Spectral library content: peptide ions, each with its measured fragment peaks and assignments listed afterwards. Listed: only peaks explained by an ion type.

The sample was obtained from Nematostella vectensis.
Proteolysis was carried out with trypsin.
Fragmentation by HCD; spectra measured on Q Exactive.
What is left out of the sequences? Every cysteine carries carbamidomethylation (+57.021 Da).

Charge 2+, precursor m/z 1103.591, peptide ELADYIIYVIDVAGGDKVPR
```text
{175.12, 49} (y1)
{215.14, 56} (a2)
{243.13, 56} (b2)
{272.17, 311} (y2)
{277.16, 61} (internal-YI)
{279.10, 43} (internal-DY)
{350.14, 57} (internal-ADY)
{371.24, 44} (y3)
{392.18, 78} (internal-DYI)
{411.19, 185} (b4-H2O)
{429.20, 160} (b4)
{463.22, 77} (internal-LADY)
{499.34, 358} (y4)
{564.27, 158} (a5)
{574.25, 164} (b5-H2O)
{592.26, 381} (b5)
{671.38, 69} (y6)
{687.33, 84} (b6-H2O)
{705.34, 464} (b6)
{728.40, 228} (y7)
{751.41, 55} (y14²⁺)
{799.44, 300} (y8)
{818.43, 166} (b7)
{898.51, 400} (y9)
{1013.54, 483} (y10)
{1080.55, 89} (b9)
{1094.57, 48} (p-H2O²⁺)
{1126.62, 587} (y11)
{1225.68, 470} (y12)
{1388.75, 1000} (y13)
{1501.84, 643} (y14)
{1614.91, 137} (y15)
```
Conf.: very high

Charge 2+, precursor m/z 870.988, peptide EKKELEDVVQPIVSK
```text
{129.10, 931} (y1-H2O)
{147.11, 91} (y1)
{183.15, 86} (internal-PI-CO)
{211.14, 189} (internal-PI)
{228.13, 47} (internal-VQ)
{234.15, 582} (y2)
{240.13, 600} (b2-H2O)
{258.14, 60} (b2)
{310.21, 97} (internal-PIV)
{315.20, 54} (y3-H2O)
{333.21, 416} (y3)
{339.20, 48} (internal-QPI)
{344.15, 43} (internal-EDV)
{368.23, 91} (b3-H2O)
{386.24, 81} (b3)
{497.27, 95} (b4-H2O)
{515.28, 89} (b4)
{543.35, 1000} (y5)
{610.35, 81} (b5-H2O)
{628.36, 50} (b5)
{653.40, 88} (y6-H2O)
{654.38, 161} (y6-NH3)
{671.41, 62} (y6)
{704.89, 48} (b12²⁺)
{739.40, 69} (b6-H2O)
{742.42, 315} (y13²⁺)
{770.48, 191} (y7)
{806.46, 62} (y14²⁺)
{854.42, 50} (b7-H2O)
{861.99, 418} (p-H2O²⁺)
{862.49, 556} (p-NH3²⁺)
{984.57, 212} (y9)
{1052.56, 97} (b9-H2O)
{1070.57, 91} (b9)
{1113.61, 259} (y10)
{1181.61, 48} (b10-NH3)
{1198.63, 246} (b10)
{1226.69, 259} (y11)
{1355.73, 179} (y12)
{1507.84, 63} (b13)
```
Conf.: very high

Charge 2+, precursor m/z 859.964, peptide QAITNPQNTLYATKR
```text
{172.11, 71} (a2)
{175.12, 232} (y1)
{182.09, 201} (b2-H2O)
{200.10, 274} (b2)
{226.12, 45} (internal-PQ)
{295.18, 63} (b3-H2O)
{296.16, 68} (b3-NH3)
{301.19, 1000} (internal-ATK)
{313.19, 295} (b3)
{397.21, 53} (b4-NH3)
{404.26, 52} (y3)
{475.30, 118} (y4)
{510.27, 63} (b5-H2O)
{596.33, 250} (y10²⁺)
{638.36, 145} (y5)
{653.35, 48} (y11²⁺)
{751.44, 45} (y6)
{760.42, 50} (y13²⁺)
{850.96, 167} (p-H2O²⁺)
{851.46, 322} (p-NH3²⁺)
{966.53, 151} (y8)
{1094.59, 43} (y9)
{1191.65, 874} (y10)
{1305.71, 197} (y11)
{1406.72, 274} (y12)
```
Conf.: very high

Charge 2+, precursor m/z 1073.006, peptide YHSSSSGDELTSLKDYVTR
```text
{175.12, 93} (y1)
{225.10, 40} (internal-HS)
{273.13, 162} (a2)
{276.17, 82} (y2)
{301.13, 1000} (b2)
{370.15, 60} (b3-H2O)
{375.23, 70} (y3)
{388.16, 247} (b3)
{457.18, 72} (b4-H2O)
{475.20, 52} (b4)
{538.30, 465} (y4)
{544.22, 51} (b5-H2O)
{562.23, 61} (b5)
{631.24, 50} (b6-H2O)
{649.26, 47} (b6)
{653.32, 132} (y5)
{781.42, 123} (y6)
{821.31, 152} (b8)
{879.43, 54} (y16²⁺)
{894.50, 69} (y7)
{913.94, 49} (y17-H2O²⁺)
{922.95, 426} (y17²⁺)
{950.35, 89} (b9)
{981.54, 164} (y8)
{982.96, 69} (y18-NH3²⁺)
{991.48, 202} (y18²⁺)
{1063.42, 65} (b10)
{1064.00, 416} (p-H2O²⁺)
{1082.58, 189} (y9)
{1164.49, 40} (b11)
{1195.67, 144} (y10)
{1324.71, 209} (y11)
{1364.60, 44} (b13)
{1439.73, 59} (y12)
{1496.75, 138} (y13)
{1583.79, 162} (y14)
{1607.71, 72} (b15)
{1670.82, 132} (y15)
{1757.85, 164} (y16)
{1826.89, 62} (y17-H2O)
{1827.87, 49} (y17-NH3)
{1844.89, 464} (y17)
```
Conf.: very high